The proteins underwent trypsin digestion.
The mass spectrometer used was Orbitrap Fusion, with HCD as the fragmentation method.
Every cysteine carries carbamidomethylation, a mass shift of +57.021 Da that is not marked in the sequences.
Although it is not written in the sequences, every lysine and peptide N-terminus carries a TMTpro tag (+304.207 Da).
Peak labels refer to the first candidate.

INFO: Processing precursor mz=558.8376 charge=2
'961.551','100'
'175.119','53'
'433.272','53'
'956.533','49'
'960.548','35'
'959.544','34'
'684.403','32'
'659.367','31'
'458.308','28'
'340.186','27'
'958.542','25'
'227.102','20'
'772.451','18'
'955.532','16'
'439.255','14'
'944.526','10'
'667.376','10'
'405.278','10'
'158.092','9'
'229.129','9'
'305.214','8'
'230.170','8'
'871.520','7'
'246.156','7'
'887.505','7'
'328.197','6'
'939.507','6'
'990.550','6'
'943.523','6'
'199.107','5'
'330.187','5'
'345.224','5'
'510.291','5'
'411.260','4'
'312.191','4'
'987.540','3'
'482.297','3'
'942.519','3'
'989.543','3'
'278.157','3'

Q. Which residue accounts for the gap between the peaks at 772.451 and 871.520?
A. The gap comes to 99.069. The residue that fits is valine (V), residue mass 99.068.

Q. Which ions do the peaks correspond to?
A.
158.092  y1-17
175.119  y1
199.107  internal PE-28
227.102  internal PE
229.129  y2-17
246.156  y2
305.214  cleaved tag
328.197  y3-17
340.186  internal PEI
345.224  y3
405.278  a1
433.272  b1
439.255  internal PEIV
458.308  y4
510.291  internal PEIVA
659.367  b3
667.376  y6-17
684.403  y6
772.451  b4
871.520  b5

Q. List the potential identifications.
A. QPEIVAR (prob. 0.98)

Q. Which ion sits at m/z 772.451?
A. m/z: 772.451 | Ion: b4 | Description: the first 4 residues (QPEI), charge 1+

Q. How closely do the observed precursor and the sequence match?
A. The mass error is -1.5 ppm, as the calculated m/z is 558.8385.

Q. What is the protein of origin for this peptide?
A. Cytochrome P450, family 46, subfamily a, polypeptide 1 (Cyp46a1, A0ABK0LFA2), residues 321 to 327; the same sequence is also encoded elsewhere (other genes: 1).